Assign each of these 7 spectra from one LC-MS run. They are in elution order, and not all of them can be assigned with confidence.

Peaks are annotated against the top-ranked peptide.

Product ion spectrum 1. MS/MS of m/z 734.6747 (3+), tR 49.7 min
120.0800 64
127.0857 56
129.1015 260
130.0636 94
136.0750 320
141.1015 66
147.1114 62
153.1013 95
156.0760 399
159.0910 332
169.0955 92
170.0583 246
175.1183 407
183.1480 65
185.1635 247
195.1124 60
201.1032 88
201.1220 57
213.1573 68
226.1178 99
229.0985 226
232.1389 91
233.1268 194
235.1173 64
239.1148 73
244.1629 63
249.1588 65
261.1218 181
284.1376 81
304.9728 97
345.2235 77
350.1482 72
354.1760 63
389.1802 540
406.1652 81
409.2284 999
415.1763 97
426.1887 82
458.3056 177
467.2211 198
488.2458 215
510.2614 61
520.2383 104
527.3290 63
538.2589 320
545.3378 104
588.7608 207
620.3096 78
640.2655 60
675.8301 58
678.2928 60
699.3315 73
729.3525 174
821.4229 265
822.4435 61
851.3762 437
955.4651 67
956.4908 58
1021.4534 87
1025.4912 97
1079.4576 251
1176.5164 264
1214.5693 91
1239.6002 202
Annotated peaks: {"175.1183": "y1 +R", "409.2284": "y3 +PH", "821.4229": "y7", "1239.6002": "y11", "620.3096": "y11^2", "284.1376": "b2 +WP", "415.1763": "b3 +M", "354.1760": "y6-NH3^2", "675.8301": "y12-H2O^2", "136.0750": "Y immonium", "159.0910": "W immonium"}
Matches:
- WPMYPASQ[Deamidated]PPSHPLSDPHR with an M+1 precursor: low, 45%

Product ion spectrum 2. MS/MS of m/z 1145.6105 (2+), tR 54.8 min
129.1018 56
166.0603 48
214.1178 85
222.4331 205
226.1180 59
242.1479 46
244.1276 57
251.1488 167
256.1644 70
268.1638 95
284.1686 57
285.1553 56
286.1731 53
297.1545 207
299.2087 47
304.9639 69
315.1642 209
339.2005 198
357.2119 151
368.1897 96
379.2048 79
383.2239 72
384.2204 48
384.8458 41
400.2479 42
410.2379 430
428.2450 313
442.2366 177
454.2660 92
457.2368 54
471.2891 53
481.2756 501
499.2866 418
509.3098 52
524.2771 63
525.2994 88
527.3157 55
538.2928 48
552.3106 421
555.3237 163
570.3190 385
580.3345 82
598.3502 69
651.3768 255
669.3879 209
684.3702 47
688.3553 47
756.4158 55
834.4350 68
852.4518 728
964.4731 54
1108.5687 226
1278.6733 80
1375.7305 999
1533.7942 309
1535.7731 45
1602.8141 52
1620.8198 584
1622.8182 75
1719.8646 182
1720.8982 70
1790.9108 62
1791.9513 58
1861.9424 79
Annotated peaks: {"284.1686": "y2 +HK", "442.2366": "y4 +GT", "555.3237": "y5 +L", "684.3702": "y6 +E", "852.4518": "y8 +PA", "1108.5687": "y11 +GAQ", "1278.6733": "y13 +GL", "1375.7305": "y14 +P", "688.3553": "y14^2", "1533.7942": "y16 +GT", "1620.8198": "y17 +S", "1719.8646": "y18 +V", "1790.9108": "y19 +A", "1861.9424": "y20 +A", "214.1178": "b3 +AAA", "315.1642": "b4 +T", "428.2450": "b5 +L", "499.2866": "b6 +A", "570.3190": "b7 +A", "669.3879": "b8 +V", "756.4158": "b9 +S", "129.1018": "y1-H2O", "368.1897": "y3-NH3", "538.2928": "y5-NH3", "834.4350": "y8-H2O", "1602.8141": "y17-H2O", "297.1545": "b4-H2O", "410.2379": "b5-H2O", "481.2756": "b6-H2O", "552.3106": "b7-H2O", "651.3768": "b8-H2O", "471.2891": "a6", "226.1180": "int QP", "242.1479": "int AAV", "244.1276": "int AAT", "256.1644": "int LAA", "268.1638": "int PGL", "286.1731": "int ATL", "357.2119": "int AATL", "524.2771": "int PGLGAQ"}
Matches:
- AAATLAAVSGTPGLGAQPAELGTHK with an M+1 precursor: high, 99%

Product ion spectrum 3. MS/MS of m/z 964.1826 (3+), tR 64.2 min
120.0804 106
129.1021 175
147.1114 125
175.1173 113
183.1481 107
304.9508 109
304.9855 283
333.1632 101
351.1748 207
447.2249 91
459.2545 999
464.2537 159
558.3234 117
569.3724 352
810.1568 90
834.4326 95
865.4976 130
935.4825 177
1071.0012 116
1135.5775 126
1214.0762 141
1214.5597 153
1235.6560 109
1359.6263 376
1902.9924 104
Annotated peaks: {"147.1114": "y1 +K", "459.2545": "y5", "558.3234": "y6 +V", "834.4326": "y8 +FE", "935.4825": "y9 +T", "1135.5775": "y11 +TV", "865.4976": "b8", "129.1021": "y1-H2O", "120.0804": "F immonium"}
Matches:
- KLQHVSTAPHLDQSIVTVTFEVPGSAK with an M+1 precursor: fairly high, 90%

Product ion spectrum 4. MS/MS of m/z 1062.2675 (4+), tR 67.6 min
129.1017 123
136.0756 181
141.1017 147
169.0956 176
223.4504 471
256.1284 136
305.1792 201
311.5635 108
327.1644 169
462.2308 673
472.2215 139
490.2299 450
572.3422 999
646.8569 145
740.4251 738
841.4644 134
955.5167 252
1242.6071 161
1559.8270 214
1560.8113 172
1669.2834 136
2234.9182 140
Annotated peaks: {"305.1792": "y3 +TGK", "572.3422": "y6 +PGL", "740.4251": "y8 +PA", "841.4644": "y9 +T", "955.5167": "y11 +GG", "1242.6071": "y14 +SEA", "169.0956": "b2 +AP", "327.1644": "b4 +TG", "490.2299": "b5 +Y", "129.1017": "y1-H2O", "472.2215": "b5-H2O", "141.1017": "a2", "462.2308": "a5", "256.1284": "int PTG", "136.0756": "Y immonium"}
Matches:
- APTGYPSDLKPVTWNQHQLAHLQQMC[Carbamidomethyl]SEAGGTPAPGLTGK with an M+2 precursor: low, 60%

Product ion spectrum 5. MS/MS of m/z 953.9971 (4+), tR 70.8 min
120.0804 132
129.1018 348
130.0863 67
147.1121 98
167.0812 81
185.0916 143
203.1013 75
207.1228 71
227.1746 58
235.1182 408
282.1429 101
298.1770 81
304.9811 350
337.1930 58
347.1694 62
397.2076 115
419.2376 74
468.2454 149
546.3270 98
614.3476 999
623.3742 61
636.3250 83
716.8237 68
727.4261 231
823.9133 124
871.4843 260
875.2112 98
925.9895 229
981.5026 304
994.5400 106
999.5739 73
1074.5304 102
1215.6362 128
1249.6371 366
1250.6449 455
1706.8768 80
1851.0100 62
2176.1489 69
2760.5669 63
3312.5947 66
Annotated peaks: {"147.1121": "y1 +K", "546.3270": "y5", "871.4843": "y8 +PLD", "999.5739": "y9 +K", "1215.6362": "y11 +SE", "1851.0100": "y18", "925.9895": "y18^2", "203.1013": "b2 +TT", "981.5026": "b18^2", "1249.6371": "b24^2", "129.1018": "y1-H2O", "130.0863": "y1-NH3", "185.0916": "b2-H2O", "298.1770": "b3-H2O", "282.1429": "int PPS", "397.2076": "int PLDA", "419.2376": "int IPHA"}
Matches:
- TTIPHALLTWRPTSGEAEPPSPSAVSEKPLDAISQK with an M+1 precursor: low, 60%

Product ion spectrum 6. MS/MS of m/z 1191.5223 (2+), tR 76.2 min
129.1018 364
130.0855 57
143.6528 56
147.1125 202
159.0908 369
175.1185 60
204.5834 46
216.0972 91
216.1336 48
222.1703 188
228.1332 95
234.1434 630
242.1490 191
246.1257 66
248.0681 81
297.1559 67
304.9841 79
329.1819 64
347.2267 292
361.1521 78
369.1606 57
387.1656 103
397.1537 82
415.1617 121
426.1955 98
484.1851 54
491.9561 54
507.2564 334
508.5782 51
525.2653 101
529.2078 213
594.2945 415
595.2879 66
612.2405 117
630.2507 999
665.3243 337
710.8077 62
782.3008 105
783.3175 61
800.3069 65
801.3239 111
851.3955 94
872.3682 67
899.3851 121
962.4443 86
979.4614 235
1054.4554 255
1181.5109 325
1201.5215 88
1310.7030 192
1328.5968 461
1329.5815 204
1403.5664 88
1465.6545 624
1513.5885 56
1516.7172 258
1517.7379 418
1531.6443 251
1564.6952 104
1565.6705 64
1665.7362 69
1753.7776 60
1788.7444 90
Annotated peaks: {"147.1125": "y1 +K", "234.1434": "y2 +S", "347.2267": "y3 +L", "507.2564": "y4 +C[Carbamidomethyl]", "594.2945": "y5 +S", "665.3243": "y6 +A", "851.3955": "y7 +W", "979.4614": "y8 +Q", "1181.5109": "y10 +SD", "1328.5968": "y11 +F", "1465.6545": "y12 +H", "1564.6952": "y13 +V", "1665.7362": "y14 +T", "415.1617": "b4", "529.2078": "b5 +N", "630.2507": "b6 +T", "1054.4554": "b10", "1201.5215": "b11 +F", "1403.5664": "b13 +SD", "1531.6443": "b14 +Q", "1788.7444": "b16 +WA", "129.1018": "y1-H2O", "130.0855": "y1-NH3", "216.1336": "y2-H2O", "962.4443": "y8-NH3", "397.1537": "b4-H2O", "612.2405": "b6-H2O", "800.3069": "b8-H2O", "801.3239": "b8-NH3", "899.3851": "b9-H2O", "387.1656": "a4", "216.0972": "int NT", "228.1332": "int LN", "248.0681": "int SC[Carbamidomethyl]", "329.1819": "int TLN", "361.1521": "int SC[Carbamidomethyl]L", "159.0908": "W immonium"}
Matches:
- C[Pyro-carbamidomethyl]GTLNTSTVHFSDQWASC[Carbamidomethyl]LSK: medium, 70%

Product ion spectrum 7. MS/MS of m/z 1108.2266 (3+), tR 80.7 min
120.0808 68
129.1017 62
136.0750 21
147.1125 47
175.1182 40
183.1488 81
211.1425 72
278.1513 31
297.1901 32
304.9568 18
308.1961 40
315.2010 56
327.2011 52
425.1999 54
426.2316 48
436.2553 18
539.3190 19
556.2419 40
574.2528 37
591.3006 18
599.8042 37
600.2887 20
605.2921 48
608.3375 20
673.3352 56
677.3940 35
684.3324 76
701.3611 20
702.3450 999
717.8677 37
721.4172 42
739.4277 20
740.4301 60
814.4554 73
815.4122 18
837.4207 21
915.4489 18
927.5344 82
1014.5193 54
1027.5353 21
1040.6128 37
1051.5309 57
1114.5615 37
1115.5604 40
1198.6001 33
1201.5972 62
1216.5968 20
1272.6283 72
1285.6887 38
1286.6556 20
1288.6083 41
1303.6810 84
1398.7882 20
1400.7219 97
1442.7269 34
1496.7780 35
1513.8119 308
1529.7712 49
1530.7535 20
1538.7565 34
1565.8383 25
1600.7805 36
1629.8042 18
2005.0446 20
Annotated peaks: {"147.1125": "y1 +K", "315.2010": "y3 +PA", "740.4301": "y7", "1027.5353": "y10 +ASE", "1114.5615": "y11 +S", "1201.5972": "y12 +S", "1272.6283": "y13 +A", "1442.7269": "y15 +GL", "1529.7712": "y16 +S", "1600.7805": "y17 +A", "915.4489": "b8", "1014.5193": "b9 +V", "1115.5604": "b10 +T", "1216.5968": "b11 +T", "717.8677": "b13^2 +FA", "129.1017": "y1-H2O", "297.1901": "y3-H2O", "426.2316": "y4-H2O", "1538.7565": "y31-H2O^2", "1198.6001": "b11-H2O", "599.8042": "b11-H2O^2", "600.2887": "b11-NH3^2", "673.3352": "b12-H2O^2", "120.0808": "F immonium"}
Matches:
- RAEQDLTTVTTFASSLASGLASSASEPAKEPAK with an M+1 precursor: fairly high, 90%

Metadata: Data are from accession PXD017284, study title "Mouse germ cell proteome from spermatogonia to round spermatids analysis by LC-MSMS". This one is from Mus musculus. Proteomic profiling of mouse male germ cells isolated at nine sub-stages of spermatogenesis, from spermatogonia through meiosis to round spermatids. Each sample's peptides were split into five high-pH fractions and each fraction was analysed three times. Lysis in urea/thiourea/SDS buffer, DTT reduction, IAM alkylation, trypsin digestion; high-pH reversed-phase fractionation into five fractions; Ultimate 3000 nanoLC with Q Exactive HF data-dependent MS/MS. Sample details: material: male germ cells; fraction: fraction 4. Digestion: trypsin. The instrument was Q Exactive HF, and the fragmentation method was HCD.